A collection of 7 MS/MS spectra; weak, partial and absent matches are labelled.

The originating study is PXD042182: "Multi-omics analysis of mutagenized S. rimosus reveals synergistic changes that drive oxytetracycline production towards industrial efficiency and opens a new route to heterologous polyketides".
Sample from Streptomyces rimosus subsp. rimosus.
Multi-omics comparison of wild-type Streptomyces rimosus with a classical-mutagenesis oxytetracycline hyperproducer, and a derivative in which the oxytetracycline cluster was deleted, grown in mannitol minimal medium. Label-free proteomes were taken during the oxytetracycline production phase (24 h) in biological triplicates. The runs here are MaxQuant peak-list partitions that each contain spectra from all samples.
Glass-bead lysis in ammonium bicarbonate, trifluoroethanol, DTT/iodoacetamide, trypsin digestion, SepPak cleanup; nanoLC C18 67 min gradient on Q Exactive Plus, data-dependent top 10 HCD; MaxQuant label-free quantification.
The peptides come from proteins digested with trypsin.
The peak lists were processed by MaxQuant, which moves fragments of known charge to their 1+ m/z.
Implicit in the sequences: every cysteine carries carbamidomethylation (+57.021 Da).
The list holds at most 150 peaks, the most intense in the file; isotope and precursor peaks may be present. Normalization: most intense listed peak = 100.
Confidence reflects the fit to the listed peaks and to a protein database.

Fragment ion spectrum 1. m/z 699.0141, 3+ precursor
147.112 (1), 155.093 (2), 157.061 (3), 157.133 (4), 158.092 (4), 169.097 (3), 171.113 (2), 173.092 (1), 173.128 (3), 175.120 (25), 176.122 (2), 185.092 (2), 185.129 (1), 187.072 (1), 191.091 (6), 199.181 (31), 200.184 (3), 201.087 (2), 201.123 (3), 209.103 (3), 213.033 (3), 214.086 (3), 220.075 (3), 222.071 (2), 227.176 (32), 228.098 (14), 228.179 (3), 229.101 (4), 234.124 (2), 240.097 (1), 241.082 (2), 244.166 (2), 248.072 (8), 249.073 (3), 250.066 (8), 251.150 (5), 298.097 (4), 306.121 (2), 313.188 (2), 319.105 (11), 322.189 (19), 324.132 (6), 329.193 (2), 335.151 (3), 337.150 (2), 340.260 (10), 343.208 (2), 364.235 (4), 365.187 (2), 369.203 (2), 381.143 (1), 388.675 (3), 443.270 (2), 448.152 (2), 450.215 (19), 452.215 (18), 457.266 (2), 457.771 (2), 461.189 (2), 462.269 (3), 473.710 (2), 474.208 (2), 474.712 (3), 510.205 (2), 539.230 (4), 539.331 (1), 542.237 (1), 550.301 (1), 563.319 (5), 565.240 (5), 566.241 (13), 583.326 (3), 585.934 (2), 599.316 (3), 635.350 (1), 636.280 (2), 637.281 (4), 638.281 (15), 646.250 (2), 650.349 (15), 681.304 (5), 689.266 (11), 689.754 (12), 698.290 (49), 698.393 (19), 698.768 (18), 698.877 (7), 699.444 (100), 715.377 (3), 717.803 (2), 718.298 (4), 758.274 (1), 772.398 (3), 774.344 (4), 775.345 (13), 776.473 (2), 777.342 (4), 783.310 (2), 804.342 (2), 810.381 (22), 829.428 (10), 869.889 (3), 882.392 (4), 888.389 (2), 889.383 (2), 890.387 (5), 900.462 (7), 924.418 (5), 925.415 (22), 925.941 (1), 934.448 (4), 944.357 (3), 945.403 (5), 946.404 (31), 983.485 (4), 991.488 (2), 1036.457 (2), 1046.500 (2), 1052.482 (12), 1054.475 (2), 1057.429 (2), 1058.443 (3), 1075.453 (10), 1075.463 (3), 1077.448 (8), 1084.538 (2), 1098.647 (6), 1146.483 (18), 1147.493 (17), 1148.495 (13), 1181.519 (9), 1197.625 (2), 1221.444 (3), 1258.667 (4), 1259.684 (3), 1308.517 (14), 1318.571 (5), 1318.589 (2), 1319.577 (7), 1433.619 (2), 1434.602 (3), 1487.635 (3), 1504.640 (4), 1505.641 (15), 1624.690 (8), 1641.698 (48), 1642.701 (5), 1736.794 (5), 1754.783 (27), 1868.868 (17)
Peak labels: 227.18: b2 | 199.18: a2 | 175.12: y1 | 810.38: y7 | 925.42: y8 | 322.19: LHA internal | 1868.87: y16 | 650.35: y6 | 1505.64: y13 | 340.26: b3 | 1624.69: y14-H2O | 1319.58: y11 | 324.13: HAD internal | 563.32: y5 | 158.09: y1-NH3 | 364.24: ILH internal | 718.30: y12²⁺ iso1 | 462.27: y4 | 869.89: y15-NH3²⁺ | 228.18: b2 iso1 | 1487.64: y13-H2O | 1434.60: y12 | 200.18: a2 iso1 | 461.19: HADH internal | 717.80: y12²⁺ | 991.49: y17²⁺ | 176.12: y1 iso1 | 776.47: b7 | 457.27: b8²⁺ | 585.93: y15³⁺ | 925.94: y16-H2O²⁺
Best match: LLILHADHEQN[Deamidated]CSTSTVR
Estimated probability: 40%
Competing matches: LLILHADHEQNCSTSTVR via the M+1 peak, 10%
Deamidation and a 13C precursor both add about 1 Da.

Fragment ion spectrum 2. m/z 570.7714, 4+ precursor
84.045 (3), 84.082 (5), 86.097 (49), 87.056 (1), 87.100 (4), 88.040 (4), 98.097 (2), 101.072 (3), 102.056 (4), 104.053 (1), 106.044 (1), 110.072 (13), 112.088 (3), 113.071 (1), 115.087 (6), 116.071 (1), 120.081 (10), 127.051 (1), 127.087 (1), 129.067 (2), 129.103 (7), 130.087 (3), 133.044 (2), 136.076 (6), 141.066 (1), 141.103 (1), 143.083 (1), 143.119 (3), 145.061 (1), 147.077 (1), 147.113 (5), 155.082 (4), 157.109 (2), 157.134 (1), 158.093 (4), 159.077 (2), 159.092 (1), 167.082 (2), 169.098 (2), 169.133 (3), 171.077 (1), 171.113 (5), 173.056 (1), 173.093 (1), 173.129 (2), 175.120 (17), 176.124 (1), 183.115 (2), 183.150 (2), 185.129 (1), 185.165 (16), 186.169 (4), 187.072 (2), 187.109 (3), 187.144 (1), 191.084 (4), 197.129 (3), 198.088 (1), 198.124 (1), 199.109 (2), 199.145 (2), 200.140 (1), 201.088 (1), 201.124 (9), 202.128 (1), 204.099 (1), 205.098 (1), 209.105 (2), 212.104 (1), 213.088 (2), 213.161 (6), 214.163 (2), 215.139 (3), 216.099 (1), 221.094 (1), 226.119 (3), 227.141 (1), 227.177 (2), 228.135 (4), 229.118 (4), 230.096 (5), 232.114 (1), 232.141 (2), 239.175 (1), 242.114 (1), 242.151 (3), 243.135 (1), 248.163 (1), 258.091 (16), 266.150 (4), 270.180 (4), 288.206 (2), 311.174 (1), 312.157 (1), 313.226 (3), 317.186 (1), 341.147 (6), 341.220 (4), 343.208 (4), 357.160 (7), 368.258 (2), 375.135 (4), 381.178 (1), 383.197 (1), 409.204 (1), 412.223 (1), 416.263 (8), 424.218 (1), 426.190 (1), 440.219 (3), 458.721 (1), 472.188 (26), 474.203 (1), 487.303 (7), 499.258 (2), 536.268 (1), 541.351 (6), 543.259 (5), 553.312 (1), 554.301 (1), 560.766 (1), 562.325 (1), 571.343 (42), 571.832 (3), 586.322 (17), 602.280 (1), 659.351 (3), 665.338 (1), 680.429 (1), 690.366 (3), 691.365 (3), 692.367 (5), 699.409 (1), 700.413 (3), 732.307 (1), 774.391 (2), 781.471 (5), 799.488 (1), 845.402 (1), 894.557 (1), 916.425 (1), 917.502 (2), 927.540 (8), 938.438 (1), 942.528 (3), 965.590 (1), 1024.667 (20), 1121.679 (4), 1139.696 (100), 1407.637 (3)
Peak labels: 86.10: immonium L/I | 175.12: y1 | 110.07: immonium H | 120.08: immonium F | 416.26: y4 | 487.30: y5 | 88.04: a1 | 87.10: immonium L/I iso1 | 102.06: immonium E | 158.09: y1-NH3 | 1407.64: b14 | 112.09: immonium R-NH3 | 84.05: immonium E-H2O | 242.15: GAI internal | 659.35: y7 | 288.21: y2 | 157.11: y1-H2O | 458.72: b9²⁺ | 732.31: b7 | 173.06: b2 | 176.12: y1 iso1 | 845.40: b8 | 916.43: b9 | 145.06: a2 | 602.28: b12-H2O²⁺ | 560.77: b11²⁺
Best match: N[Deamidated]GEGVHHIAFGTADVDGDAGAIR
Estimated probability: 85%
Competing matches: none close
Calculated mass: 2279.0567 Da
Precursor error: -0.1 ppm
Residues the ladder does not order: N1-G2, E3-H7, F10-G11, T12-D14, V15-D16, G17-D18, G20-A21

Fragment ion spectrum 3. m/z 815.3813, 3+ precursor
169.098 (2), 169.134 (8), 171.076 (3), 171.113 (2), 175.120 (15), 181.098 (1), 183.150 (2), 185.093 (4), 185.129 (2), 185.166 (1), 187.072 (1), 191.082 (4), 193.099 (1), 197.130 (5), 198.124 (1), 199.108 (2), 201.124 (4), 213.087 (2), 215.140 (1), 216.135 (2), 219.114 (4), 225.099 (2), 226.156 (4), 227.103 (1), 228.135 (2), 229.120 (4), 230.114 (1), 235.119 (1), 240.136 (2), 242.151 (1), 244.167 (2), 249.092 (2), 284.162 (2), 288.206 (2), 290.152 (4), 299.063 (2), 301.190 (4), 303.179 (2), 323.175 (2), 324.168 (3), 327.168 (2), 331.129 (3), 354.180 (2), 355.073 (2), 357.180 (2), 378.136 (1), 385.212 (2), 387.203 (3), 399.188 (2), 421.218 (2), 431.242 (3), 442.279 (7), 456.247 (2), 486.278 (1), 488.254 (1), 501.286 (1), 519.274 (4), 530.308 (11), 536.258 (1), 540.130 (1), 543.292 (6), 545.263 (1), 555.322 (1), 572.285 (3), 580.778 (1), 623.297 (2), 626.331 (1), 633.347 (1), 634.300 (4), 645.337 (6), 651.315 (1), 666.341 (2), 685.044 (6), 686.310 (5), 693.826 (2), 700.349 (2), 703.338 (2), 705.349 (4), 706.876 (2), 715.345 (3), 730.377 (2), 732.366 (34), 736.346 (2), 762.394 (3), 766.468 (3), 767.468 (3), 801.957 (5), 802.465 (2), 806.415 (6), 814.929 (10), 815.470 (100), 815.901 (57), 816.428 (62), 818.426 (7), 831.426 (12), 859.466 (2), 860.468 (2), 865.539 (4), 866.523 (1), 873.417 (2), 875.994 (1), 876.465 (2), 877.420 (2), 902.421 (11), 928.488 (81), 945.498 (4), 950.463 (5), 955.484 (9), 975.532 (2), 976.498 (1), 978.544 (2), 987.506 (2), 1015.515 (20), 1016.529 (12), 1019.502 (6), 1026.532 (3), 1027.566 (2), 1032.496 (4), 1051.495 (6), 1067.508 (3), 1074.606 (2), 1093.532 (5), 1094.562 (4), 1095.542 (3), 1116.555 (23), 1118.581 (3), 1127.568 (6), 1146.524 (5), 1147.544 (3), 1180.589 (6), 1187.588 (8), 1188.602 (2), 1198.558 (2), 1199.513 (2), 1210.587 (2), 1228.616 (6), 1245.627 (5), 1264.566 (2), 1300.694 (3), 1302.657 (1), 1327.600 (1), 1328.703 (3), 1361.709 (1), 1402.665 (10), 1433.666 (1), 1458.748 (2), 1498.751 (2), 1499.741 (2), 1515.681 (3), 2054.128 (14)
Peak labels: 928.49: y9 | 732.37: y7 | 1116.56: y11 | 1015.52: y10 | 175.12: y1 | 831.43: y8 | 530.31: y5 | 169.13: PV-CO internal | 645.34: y6 | 1051.50: b9 | 197.13: PV internal | 1245.63: y12 | 950.46: b8 | 226.16: b2 | 185.09: SP internal | 431.24: y4 | 762.39: b6 | 715.35: y7-NH3 | 1515.68: b13 | 284.16: SPV internal | 228.14: VQ internal | 303.18: y3 | 385.21: TSPV internal | 249.09: TM[Oxidation] internal | 623.30: y12²⁺ | 399.19: PVSD internal | 323.18: y6²⁺ | 486.28: b4 | 378.14: TM[Oxidation]E internal | 187.07: EG internal | 1327.60: b11 | 633.35: b5
Best match: KPPYFEGMTM[Oxidation]ETSPVSDVQGAR via the M+1 peak
Estimated probability: 95%
Competing matches: none close
Calculated mass: 2442.1195 Da
Residues the ladder does not order: K1-P2, P3-Y4, G7-M8, G20-A21

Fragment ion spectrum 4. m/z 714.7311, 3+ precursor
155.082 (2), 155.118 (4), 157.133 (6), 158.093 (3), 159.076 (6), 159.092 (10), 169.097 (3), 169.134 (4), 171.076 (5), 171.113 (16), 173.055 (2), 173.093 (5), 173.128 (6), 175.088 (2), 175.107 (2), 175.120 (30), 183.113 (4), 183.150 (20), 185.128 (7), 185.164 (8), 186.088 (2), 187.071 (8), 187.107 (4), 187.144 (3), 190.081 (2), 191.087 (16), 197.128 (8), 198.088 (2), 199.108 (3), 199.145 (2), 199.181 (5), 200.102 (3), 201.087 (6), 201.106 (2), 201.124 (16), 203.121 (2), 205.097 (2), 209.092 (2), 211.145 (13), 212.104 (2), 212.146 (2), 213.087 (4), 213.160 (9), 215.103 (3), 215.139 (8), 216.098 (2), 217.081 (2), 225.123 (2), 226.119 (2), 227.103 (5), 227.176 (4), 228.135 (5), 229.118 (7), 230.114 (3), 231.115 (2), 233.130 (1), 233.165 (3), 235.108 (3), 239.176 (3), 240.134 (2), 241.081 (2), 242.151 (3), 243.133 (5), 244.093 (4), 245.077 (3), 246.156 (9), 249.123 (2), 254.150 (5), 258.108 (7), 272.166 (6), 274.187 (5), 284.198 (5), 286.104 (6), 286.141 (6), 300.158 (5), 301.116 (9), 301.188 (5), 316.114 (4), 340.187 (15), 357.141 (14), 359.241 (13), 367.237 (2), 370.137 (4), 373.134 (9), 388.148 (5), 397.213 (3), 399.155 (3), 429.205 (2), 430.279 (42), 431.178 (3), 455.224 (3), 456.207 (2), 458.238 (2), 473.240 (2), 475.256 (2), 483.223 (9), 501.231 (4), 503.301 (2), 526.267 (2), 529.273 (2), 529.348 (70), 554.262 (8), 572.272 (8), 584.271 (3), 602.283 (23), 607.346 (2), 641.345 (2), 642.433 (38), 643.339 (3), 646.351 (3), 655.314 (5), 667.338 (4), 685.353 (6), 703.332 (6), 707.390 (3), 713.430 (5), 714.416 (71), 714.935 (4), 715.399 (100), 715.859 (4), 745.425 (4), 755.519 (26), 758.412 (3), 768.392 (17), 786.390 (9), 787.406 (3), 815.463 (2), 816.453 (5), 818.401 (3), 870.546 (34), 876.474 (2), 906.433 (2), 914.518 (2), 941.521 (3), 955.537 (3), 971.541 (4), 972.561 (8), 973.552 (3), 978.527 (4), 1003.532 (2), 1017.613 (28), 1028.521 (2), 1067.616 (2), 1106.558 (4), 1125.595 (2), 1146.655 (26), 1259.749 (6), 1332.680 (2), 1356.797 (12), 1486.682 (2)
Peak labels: 529.35: y5 | 430.28: y4 | 642.43: y6 | 870.55: y8 | 175.12: y1 | 1017.61: y9 | 1146.66: y10 | 755.52: y7 | 602.28: PLEFD internal | 183.15: PL-CO internal | 768.39: b8-H2O | 201.12: SI internal | 171.11: VA internal | 340.19: PLE internal | 211.15: PL internal | 359.24: y3 | 1356.80: y12 | 483.22: b5-H2O | 301.12: b3 | 246.16: y2 | 213.16: LV internal | 554.26: b6-H2O | 215.14: LT internal | 572.27: b6 | 185.16: LV-CO internal | 197.13: LT-H2O internal | 229.12: DL internal | 185.13: IA internal | 1259.75: y11 | 685.35: b7 | 173.13: SI-CO internal | 157.13: IA-CO internal | 284.20: LVA internal | 199.18: LL-CO internal | 243.13: LE internal | 388.15: b4 | 667.34: b7-H2O | 501.23: b5 | 183.11: SI-H2O internal | 978.53: b10-H2O | 370.14: b4-H2O | 227.18: LL internal | 199.11: TP internal | 158.09: y1-NH3 | 187.14: LT-CO internal | 473.24: a5 | 1125.60: b11 | 186.09: GQ internal | 212.15: PL internal iso1 | 216.10: QS internal | 173.06: b2 | 225.12: LE-H2O internal | 198.09: QS-H2O internal
Best match: N[Deamidated]GQSIALTPLEFDLLVALAR
Estimated probability: 98%
Competing matches: none close
Calculated mass: 2141.1732 Da
Precursor error: -0.8 ppm
Residues the ladder does not order: N1-G2

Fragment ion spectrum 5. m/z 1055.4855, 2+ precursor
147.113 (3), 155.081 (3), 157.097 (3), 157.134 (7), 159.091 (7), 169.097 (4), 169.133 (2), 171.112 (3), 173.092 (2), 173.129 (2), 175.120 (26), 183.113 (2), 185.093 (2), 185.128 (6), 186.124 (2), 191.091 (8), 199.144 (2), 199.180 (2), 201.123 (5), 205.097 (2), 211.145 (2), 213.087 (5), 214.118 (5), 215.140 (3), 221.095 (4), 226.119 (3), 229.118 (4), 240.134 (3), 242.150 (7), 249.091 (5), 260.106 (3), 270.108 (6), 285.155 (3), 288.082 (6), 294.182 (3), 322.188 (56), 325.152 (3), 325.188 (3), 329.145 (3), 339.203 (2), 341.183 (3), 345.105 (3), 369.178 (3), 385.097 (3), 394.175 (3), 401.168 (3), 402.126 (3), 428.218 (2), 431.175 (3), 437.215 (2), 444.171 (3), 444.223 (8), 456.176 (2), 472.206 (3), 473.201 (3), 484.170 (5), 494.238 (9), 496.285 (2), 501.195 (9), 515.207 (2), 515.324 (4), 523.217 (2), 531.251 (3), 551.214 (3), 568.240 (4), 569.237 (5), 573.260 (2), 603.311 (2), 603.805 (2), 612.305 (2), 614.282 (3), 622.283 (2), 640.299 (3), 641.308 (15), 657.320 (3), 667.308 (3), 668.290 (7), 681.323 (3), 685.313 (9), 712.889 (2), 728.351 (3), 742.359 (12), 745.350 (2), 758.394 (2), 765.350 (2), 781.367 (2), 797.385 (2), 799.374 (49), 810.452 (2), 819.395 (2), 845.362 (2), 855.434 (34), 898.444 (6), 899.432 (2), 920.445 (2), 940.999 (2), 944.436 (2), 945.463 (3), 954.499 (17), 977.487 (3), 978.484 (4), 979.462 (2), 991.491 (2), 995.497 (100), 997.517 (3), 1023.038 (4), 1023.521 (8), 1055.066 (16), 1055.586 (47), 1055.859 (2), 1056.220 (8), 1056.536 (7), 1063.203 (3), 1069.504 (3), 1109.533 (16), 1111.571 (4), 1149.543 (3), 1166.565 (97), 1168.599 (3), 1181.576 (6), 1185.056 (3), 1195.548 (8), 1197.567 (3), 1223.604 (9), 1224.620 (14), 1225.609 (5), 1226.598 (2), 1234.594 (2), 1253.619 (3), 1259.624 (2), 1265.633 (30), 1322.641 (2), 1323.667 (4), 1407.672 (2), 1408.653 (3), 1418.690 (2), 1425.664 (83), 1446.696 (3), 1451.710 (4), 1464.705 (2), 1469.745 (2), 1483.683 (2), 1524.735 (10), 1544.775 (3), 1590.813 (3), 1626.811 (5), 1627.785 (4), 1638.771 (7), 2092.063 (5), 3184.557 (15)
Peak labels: 995.50: y9 | 1166.57: y11 | 1425.66: y13 | 322.19: y2 | 799.37: y7 | 1265.63: y12 | 175.12: y1 | 1109.53: y10 | 641.31: y5 | 742.36: y6 | 1524.74: y14 | 494.24: y4 | 685.31: b7 | 157.13: a2 | 1638.77: y15 | 668.29: b7-NH3 | 242.15: b3 | 898.44: y8 | 185.13: b2 | 288.08: GN[Deamidated]D internal | 214.12: NV internal | 978.48: y9-NH3 | 568.24: b6-H2O | 657.32: a7 | 402.13: GN[Deamidated]DN internal | 444.17: N[Deamidated]DNV internal | 329.15: DNV internal | 472.21: b5 | 667.31: b7-H2O | 260.11: VC internal | 1149.54: y11-NH3 | 171.11: LG internal | 431.18: CVGN internal | 1408.65: y13-NH3 | 345.11: N[Deamidated]DN internal | 157.10: VG internal | 401.17: LGN[Deamidated]D internal | 977.49: y9-H2O | 781.37: y7-H2O | 186.12: NV-CO internal | 437.22: y3 | 205.10: FG internal
Best match: ALGN[Deamidated]DNVCVGNPVGTFGDFR
Estimated probability: 98%
Competing matches: none close
Calculated mass: 2108.9586 Da
Precursor error: -1.0 ppm
Residues the ladder does not order: A1-L2, N4-D5

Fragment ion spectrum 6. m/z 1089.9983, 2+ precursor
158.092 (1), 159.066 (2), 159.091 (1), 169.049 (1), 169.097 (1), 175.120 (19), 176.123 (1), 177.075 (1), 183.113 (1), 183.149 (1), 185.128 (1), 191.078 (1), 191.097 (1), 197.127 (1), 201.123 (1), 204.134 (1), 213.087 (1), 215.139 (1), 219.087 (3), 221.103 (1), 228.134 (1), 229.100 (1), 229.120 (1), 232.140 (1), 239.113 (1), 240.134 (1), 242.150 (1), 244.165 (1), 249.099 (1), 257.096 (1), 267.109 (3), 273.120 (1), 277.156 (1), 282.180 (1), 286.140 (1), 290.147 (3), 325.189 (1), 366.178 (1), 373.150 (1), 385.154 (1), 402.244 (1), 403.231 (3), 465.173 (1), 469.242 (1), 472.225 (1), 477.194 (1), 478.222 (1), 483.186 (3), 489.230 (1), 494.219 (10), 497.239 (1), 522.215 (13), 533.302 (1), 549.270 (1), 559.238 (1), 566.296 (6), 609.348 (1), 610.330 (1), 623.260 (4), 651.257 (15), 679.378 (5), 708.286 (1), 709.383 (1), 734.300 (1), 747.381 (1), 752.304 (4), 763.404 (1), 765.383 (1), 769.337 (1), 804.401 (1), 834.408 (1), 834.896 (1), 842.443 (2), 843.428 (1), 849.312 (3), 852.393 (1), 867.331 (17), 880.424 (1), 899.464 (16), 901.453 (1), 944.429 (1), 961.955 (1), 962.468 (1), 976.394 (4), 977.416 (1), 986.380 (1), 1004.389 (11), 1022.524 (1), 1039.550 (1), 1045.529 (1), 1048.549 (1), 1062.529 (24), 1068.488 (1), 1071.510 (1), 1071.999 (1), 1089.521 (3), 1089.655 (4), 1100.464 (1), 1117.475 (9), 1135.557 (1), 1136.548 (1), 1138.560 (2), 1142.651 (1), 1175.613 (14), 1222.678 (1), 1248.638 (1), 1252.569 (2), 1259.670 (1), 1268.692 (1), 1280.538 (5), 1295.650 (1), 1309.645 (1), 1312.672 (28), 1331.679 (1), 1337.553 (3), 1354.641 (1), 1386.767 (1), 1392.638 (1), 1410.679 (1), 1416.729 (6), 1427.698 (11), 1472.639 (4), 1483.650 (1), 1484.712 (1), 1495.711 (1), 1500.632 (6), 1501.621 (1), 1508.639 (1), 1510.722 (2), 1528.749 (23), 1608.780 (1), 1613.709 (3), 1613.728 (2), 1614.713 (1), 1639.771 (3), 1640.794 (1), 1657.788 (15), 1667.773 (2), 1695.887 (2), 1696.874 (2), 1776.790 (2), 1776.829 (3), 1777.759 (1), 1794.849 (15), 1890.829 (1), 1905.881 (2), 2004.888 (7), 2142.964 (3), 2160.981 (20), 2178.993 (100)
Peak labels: 2178.99: parent | 1312.67: y10 | 1062.53: y8 | 1528.75: y12 | 175.12: y1 | 867.33: b7 | 899.46: y7 | 1794.85: y14 | 651.26: b5 | 1657.79: y13 | 1175.61: y9 | 522.22: b4 | 1004.39: b8 | 1427.70: y11 | 494.22: a4 | 1117.48: b9 | 2004.89: b16 | 566.30: y4 | 1500.63: b12 | 1280.54: b10 | 679.38: y5 | 976.39: a8 | 752.30: b6 | 623.26: a5 | 1472.64: a12 | 290.15: y2 | 1337.55: b11 | 1639.77: y13-H2O | 403.23: y3 | 267.11: HE internal | 1613.71: b13 | 1776.83: y14-H2O | 483.19: HETD internal | 842.44: y6 | 1905.88: y15 | 1614.71: b13 iso1 | 734.30: b6-H2O | 497.24: LYGY internal | 385.15: b3 | 549.27: y4-NH3 | 559.24: b9²⁺ | 176.12: y1 iso1 | 249.10: Q[Ammonia-loss]H internal | 366.18: DHL internal | 273.12: y2-NH3 | 239.11: HE-CO internal | 221.10: Q[Ammonia-loss]H-CO internal | 158.09: y1-NH3 | 1295.65: y10-NH3 | 277.16: LY internal | 201.12: ID-CO internal | 229.12: ID internal | 986.38: b8-H2O | 1410.68: y11-NH3
Best match: CLQ[Ammonia-loss]HETDHLYGYLYIDR
Estimated probability: 75%
Competing matches: none close

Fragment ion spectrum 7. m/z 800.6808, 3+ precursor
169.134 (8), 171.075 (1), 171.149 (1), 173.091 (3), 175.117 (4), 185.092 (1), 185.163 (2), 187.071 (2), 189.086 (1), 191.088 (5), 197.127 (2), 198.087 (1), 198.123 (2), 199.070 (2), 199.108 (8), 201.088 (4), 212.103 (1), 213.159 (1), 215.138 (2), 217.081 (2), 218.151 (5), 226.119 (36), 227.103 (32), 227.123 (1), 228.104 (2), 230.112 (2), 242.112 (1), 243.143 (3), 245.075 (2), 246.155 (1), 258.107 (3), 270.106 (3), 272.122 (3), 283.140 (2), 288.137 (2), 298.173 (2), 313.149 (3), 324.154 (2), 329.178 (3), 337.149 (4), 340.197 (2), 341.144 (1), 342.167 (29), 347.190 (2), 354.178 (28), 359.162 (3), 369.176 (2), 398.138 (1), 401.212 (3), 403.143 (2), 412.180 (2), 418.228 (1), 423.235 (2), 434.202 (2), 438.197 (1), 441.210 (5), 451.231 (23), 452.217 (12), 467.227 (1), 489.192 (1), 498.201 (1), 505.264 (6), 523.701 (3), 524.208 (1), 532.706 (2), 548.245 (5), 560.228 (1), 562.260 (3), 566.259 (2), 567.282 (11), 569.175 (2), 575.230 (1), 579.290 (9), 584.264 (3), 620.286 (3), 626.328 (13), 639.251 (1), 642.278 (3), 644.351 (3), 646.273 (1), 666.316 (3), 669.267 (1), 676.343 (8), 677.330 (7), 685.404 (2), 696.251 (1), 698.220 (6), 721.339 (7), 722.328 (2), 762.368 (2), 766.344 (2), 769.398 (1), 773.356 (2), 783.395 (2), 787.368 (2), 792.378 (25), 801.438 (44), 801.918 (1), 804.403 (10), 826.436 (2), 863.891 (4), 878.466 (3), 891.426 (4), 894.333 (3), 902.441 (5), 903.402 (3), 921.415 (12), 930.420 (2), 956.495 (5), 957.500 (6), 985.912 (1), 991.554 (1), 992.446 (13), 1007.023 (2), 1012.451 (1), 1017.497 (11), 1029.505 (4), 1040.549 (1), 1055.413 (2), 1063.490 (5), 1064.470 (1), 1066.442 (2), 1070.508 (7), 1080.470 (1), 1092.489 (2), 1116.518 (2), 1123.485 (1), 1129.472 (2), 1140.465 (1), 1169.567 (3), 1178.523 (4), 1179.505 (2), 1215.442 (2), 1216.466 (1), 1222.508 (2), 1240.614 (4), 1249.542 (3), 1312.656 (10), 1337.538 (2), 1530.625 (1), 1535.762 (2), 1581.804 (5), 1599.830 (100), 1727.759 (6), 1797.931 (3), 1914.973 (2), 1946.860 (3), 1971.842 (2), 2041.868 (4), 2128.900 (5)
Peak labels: 792.38: y8 | 992.45: y10 | 921.42: y9 | 721.34: y7 | 505.26: y5 | 218.15: y2 | 2128.90: y22 | 1063.49: y11 | 2041.87: y21 | 1178.52: y12 | 272.12: b3 | 1249.54: y13 | 329.18: y3-H2O | 620.29: y6 | 359.16: b4 | 903.40: y9-H2O | 1129.47: y23²⁺ | 1337.54: b14 | 347.19: y3 | 412.18: b5-H2O | 1222.51: b13 | 1012.45: y21-H2O²⁺ | 985.91: y20²⁺ | 341.14: b4-H2O | 418.23: y4 | 696.25: b7
Best match: AAESADEPVTSAADAAEATDSAEAK plus a sodium ion in place of a proton (+21.982 Da), site not determined
Estimated probability: 90%
Competing matches: none close